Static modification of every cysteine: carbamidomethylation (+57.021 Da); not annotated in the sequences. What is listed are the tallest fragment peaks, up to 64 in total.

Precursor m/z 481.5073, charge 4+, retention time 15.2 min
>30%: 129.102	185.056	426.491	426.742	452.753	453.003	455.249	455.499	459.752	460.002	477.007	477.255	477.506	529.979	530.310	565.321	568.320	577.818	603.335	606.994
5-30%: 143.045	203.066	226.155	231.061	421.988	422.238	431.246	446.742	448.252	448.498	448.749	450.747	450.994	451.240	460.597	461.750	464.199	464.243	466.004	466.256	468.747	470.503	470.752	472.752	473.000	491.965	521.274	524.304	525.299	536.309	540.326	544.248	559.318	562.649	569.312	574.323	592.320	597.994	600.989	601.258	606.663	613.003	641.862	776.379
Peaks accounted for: 464.199 [y4]; 601.258 [y5]; 521.274 [y9^2]; 577.818 [y10^2]; 641.862 [y11^2]; 460.597 [y12^3]; 565.321 [y15^3]; 603.335 [y16^3]; 452.753 [y16^4]; 544.248 [b5]; 529.979 [b14^3]; 568.320 [b15^3]; 606.663 [b16^3]; 203.066 [y2-H2O]; 477.007 [precursor-H2O^4]; 477.255 [precursor-NH3^4]; 453.003 [y16^4 isotope]; 477.506 [precursor-NH3^4 isotope]; 530.310 [b14^3 isotope]
Putative peptide: DNGRTPKLGRVKHKDDS
Est. probability: 99%
Elemental formula: C79H135N29O27; Precursor mass error: -4.2 ppm; Intensity explained: 41%; Precursor neutral mass: 1922.000 Da; Residues the ladder does not order: G3-T5, G9-K12

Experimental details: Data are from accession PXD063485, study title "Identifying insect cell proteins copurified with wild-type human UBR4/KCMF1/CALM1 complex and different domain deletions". The sample was sourced from Trichoplusia ni. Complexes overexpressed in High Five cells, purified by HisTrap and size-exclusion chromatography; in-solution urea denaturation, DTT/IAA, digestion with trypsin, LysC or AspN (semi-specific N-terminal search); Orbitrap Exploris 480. Sample details: strain: High Five cells; material: purified recombinant human UBR4/KCMF1/CALM1 complex with copurified insect proteins; extract: HisTrap affinity and size-exclusion purification. The protease here was Asp-N. Instrument: Orbitrap Exploris 480 (fragmentation by HCD).